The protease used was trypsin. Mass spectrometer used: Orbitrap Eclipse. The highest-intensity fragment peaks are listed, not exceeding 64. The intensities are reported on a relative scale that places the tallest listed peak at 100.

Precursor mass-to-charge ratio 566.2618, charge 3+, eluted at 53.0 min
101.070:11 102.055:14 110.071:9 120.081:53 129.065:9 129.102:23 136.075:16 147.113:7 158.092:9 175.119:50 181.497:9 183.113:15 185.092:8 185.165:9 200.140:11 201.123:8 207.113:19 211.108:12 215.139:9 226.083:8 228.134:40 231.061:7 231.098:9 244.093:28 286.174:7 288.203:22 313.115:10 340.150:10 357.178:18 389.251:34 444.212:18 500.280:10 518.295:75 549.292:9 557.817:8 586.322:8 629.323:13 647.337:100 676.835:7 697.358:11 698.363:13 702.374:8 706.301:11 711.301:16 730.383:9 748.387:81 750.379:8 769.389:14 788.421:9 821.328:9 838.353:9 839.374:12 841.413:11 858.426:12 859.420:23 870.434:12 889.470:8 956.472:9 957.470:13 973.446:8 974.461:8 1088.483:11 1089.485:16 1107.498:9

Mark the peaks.
175.12 is y1 +R, 288.20 is y2 +L, 389.25 is y3 +T, 518.30 is y4 +E, 647.34 is y5 +E, 748.39 is y6 +T, 228.13 is b2 +LN, 357.18 is b3 +E, 444.21 is b4 +S, 706.30 is b6 +FD, 821.33 is b7 +D, 158.09 is y1-17, 500.28 is y4-18, 629.32 is y5-18, 730.38 is y6-18, 858.43 is y7-18, 859.42 is y7-17, 1088.48 is y9-18, 211.11 is b2-17, 340.15 is b3-17, 200.14 is a2, 215.14 is TL internal, 226.08 is NE-18 internal, 231.06 is DD internal, 231.10 is TE internal, 244.09 is NE internal, 101.07 is Q immonium, 102.06 is E immonium, 120.08 is F immonium

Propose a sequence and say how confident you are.
LNESFDDQTEETLR
Estimated confidence: very strong